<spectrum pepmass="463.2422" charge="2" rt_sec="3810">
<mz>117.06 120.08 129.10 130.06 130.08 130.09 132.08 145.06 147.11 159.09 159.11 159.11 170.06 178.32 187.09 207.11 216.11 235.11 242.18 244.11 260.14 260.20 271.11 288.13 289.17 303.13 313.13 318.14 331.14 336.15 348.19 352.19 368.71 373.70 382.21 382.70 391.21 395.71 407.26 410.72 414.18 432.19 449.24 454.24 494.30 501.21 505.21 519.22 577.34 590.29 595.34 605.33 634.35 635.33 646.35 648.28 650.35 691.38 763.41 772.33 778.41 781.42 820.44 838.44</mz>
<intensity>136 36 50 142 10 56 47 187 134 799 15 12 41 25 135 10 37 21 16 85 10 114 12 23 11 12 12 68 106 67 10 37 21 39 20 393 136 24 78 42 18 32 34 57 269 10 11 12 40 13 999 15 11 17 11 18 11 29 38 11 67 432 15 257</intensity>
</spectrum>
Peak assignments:
* 117.06 = a2
* 120.08 = imm. F
* 129.10 = y1-H2O
* 130.09 = y1-NH3
* 145.06 = b2
* 147.11 = y1
* 159.09 = imm. W
* 207.11 = int. SF-CO
* 216.11 = int. GW-CO
* 235.11 = int. SF
* 242.18 = y2-H2O
* 244.11 = int. GW
* 260.14 = int. WT-CO
* 260.20 = y2
* 288.13 = int. WT
* 289.17 = y5-H2O^2+
* 313.13 = b3-H2O
* 318.14 = int. TSF-H2O
* 331.14 = b3
* 336.15 = int. TSF
* 348.19 = int. SFL
* 382.21 = y6-H2O^2+
* 382.70 = y6-NH3^2+
* 391.21 = y6^2+
* 407.26 = y3
* 410.72 = y7-H2O^2+
* 414.18 = b4-H2O
* 432.19 = b4
* 449.24 = int. TSFL
* 454.24 = precursor-H2O^2+
* 494.30 = y4
* 501.21 = b5-H2O
* 519.22 = b5
* 577.34 = y5-H2O
* 595.34 = y5
* 648.28 = b6-H2O
* 763.41 = y6-H2O
* 781.42 = y6
* 820.44 = y7-H2O
* 838.44 = y7
Suggested sequence: SGWTSFLK (prob. 99%)
Modified residues: none | Molecular formula: C44H64N10O12 | Calculated mass: 924.4705 Da | Error: -0.7 ppm | Explained intensity: 86% | Backbone bonds with an ion: 7 of 7 | Measured neutral mass: 924.470 Da | Residues the ladder does not order: none

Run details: Organisms in this study: Yarrowia lipolytica and Rhodotorula toruloides. Experimental condition: strain: IFO0880; material: cells; method: label-free data-dependent acquisition, Orbitrap Fusion Lumos. enzyme=trypsin. Precursors were fragmented using HCD.